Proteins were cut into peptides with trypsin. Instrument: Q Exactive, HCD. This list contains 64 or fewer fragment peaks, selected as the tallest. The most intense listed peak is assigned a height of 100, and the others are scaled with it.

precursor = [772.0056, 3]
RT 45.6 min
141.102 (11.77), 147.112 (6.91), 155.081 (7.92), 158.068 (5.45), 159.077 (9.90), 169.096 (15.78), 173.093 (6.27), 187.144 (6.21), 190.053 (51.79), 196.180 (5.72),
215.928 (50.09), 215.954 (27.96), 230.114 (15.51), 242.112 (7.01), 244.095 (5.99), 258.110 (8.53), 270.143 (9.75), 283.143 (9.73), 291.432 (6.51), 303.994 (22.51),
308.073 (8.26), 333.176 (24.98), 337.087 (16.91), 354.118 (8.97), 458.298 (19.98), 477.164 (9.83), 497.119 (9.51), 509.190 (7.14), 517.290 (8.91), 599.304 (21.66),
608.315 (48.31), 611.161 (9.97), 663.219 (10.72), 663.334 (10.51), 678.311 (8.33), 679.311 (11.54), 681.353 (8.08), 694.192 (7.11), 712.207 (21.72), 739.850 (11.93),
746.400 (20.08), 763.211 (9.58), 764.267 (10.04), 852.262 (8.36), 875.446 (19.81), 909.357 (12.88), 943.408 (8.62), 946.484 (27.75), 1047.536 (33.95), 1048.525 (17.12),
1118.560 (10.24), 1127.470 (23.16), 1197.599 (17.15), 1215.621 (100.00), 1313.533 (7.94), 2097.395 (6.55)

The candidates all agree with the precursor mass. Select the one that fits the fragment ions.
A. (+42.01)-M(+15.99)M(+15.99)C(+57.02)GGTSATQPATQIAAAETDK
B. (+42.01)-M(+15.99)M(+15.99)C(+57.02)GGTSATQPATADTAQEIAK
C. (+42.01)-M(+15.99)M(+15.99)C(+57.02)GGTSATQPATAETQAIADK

Best fit: C

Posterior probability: 0.99
Assigned peaks:
int PA-CO	141.102
y_1	147.112
int AT-H2O	155.081
int GT	159.077
int PA	169.096
int AT	173.093
b_1	190.053
int TQ	230.114
int PAT	270.143
int M(+15.99)C(+57.02)	308.073
y_3	333.176
b_2	337.087
b_3	497.119
y_5	517.290
y_12-H2O^2	599.304
y_12^2	608.315
b_5	611.161
y_13-H2O^2	663.334
b_6-H2O	694.192
b_6	712.207
y_7	746.400
b_8-H2O	852.262
y_8	875.446
y_9	946.484
y_10	1047.536
y_11	1118.560
y_12-H2O	1197.599
y_12	1215.621